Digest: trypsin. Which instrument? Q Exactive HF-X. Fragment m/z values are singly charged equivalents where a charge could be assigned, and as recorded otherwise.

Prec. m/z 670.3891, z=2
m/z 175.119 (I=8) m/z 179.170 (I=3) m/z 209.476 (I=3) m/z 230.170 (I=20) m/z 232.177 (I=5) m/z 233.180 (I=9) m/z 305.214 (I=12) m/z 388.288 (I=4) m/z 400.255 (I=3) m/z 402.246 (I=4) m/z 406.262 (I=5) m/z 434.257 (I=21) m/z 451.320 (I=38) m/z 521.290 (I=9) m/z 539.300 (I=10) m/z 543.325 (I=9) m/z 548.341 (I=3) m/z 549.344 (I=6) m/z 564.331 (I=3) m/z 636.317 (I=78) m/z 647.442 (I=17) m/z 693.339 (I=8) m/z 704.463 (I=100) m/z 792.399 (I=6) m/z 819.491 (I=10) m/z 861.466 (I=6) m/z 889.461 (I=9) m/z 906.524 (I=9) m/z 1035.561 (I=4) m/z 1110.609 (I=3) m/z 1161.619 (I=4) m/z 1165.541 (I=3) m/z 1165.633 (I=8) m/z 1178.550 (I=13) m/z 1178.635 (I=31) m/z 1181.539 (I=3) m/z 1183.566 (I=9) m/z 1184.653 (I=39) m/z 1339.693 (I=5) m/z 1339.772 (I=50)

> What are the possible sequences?
1. (+304.21)-ESN(+0.98)GPVK(+304.21): almost certain, 99%

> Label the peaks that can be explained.
mz,ion
704.463,y4+
636.317,b3+
1339.772,parent+
451.320,y1+
434.257,b1+
647.442,y3+
305.214,tag ion
819.491,y5+
889.461,b6+
521.290,b2+
906.524,y6+
693.339,b4+
861.466,a6+
406.262,a1+

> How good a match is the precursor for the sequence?
Error in ppm: -0.3 (calculated m/z 670.3893).

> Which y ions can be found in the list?
y1, y3, y4, y5 and y6.

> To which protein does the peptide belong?
Superoxide dismutase [Cu-Zn] (SOD1, P00441), residues 25 to 31.